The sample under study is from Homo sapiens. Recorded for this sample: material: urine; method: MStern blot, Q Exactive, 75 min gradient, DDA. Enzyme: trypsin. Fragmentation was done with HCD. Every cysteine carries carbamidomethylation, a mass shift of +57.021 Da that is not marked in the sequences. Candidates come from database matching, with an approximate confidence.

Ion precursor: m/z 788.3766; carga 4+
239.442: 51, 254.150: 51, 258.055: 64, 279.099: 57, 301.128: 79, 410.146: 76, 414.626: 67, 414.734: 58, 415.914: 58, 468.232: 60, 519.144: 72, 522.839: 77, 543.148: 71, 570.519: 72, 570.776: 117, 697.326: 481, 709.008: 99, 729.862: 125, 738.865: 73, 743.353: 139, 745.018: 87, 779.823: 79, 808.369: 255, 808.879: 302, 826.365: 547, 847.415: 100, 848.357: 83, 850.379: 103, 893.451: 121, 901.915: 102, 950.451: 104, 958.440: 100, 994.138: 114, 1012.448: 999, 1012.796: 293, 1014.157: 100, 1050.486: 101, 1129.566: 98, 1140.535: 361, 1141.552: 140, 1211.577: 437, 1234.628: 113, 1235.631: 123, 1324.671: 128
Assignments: y6 697.326; y7 +E 826.365; y8 +W 1012.448; y9 +K 1140.535; y9^2+ 570.776; y10 +A 1211.577; y11 +L 1324.671; y13^2+ +MC 808.369; y15^2+ +NW 958.440; y26^3+ 1012.796; b8 850.379; b10 +IS 1050.486; b12 +LA 1234.628; b22^3+ 847.415; y19-H2O^2+ 1141.552; internal NW 301.128; b12 13C 1235.631
Proposed peptides:
1) LGMDGYRGISLANWMCLAKWESGYNTR with an M+1 precursor - very likely, 90%
Mods: only the fixed ones; Elemental formula: C138H209N39O40S3; Explained intensity: 65%; Bond coverage: 12 of 26; Species: Homo sapiens; Residues whose order the peaks leave open: G2-G8, I9-S10, L11-A12, N13-W14, M15-C16, G23-R27